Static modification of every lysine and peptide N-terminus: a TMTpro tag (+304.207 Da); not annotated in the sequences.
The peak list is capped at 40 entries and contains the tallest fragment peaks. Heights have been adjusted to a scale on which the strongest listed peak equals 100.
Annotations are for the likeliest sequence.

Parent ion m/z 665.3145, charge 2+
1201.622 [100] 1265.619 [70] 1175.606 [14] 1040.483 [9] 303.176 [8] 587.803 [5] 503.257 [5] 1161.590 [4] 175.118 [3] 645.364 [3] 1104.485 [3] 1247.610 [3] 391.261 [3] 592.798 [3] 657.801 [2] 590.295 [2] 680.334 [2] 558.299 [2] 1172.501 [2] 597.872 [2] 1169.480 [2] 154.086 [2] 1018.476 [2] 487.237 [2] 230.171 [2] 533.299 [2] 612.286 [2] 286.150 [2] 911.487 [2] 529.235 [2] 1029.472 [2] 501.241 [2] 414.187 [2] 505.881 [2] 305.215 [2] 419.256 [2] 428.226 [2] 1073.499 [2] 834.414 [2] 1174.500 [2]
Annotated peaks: 303.176 [y3], 503.257 [y5], 175.118 [y1], 391.261 [a1], 680.334 [b4], 533.299 [b3], 286.150 [y3-NH3], 305.215 [whole tag], 419.256 [b1]
Proposed peptides:
  NGGM[Oxidation]M[Oxidation]AEGAR - 0.90
Chemical formula: C45[13C]7H89N15[15N]2O19S2
Theoretical neutral mass: 1328.6138 Da
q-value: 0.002
From protein: Translational activator of cytochrome c oxidase 1 (Taco1, Q8K0Z7)
Location: 168-177
Species: Mus musculus
Order not shown by the fragments: A6-E7, G8-A9

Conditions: The sample was sourced from Mus musculus. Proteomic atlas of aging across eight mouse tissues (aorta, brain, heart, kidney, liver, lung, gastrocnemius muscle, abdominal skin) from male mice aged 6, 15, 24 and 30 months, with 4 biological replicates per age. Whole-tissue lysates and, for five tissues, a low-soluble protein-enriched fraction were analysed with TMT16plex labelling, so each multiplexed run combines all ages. Conditions of this sample: strain: C57BL/6J; genotype: wild type; mixed in run: ages 6, 15, 24 and 30 months. Proteins were proteolysed with trypsin. The experiment used Orbitrap Fusion Lumos as its mass spectrometer.